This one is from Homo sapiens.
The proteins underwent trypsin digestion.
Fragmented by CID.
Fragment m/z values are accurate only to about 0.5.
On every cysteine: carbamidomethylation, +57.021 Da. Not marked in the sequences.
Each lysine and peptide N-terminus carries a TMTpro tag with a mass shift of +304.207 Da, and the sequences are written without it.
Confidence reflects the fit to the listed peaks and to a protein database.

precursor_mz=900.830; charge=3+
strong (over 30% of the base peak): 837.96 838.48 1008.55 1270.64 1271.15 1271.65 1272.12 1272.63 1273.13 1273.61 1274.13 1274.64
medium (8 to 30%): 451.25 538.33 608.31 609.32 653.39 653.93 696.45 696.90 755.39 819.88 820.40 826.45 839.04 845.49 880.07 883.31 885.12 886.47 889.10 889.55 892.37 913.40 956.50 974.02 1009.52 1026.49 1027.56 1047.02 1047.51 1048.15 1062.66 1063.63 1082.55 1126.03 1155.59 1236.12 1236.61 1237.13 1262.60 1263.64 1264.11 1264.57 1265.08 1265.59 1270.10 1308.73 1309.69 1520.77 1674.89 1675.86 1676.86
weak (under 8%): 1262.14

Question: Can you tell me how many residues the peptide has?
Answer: It contains 20 residues.

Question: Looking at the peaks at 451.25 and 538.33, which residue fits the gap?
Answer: gap=87.08; residue=serine (S); residue mass=87.03

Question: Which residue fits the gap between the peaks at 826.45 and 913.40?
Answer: The peaks are 86.95 apart, matching serine (S) with residue mass 87.03.

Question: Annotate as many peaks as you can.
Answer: y1 = 451.25, y2 = 538.33, y7 = 1062.66, y9(2+) = 653.39, y10(2+) = 696.90, y13 = 1674.89, y13(2+) = 838.48, y16(2+) = 974.02, y17(2+) = 1047.51, y19(2+) = 1155.59, b3 = 608.31, b4 = 755.39, b5 = 826.45, b6 = 913.40, b7 = 1026.49, b10 = 1308.73, b13(2+) = 820.40, b18(2+) = 1082.55, b19(2+) = 1126.03, b7-18 = 1008.55, b7-18 isotope = 1009.52, b7 isotope = 1027.56, y7 isotope = 1063.63, b10 isotope = 1309.69

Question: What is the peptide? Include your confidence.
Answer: SSEFASIPANSSRPLSNISK
Est. probability: 0.99
Runners-up: none

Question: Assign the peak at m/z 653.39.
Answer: That peak, m/z 653.39, is y9(2+): the last 9 residues (SRPLSNISK), charge 2+.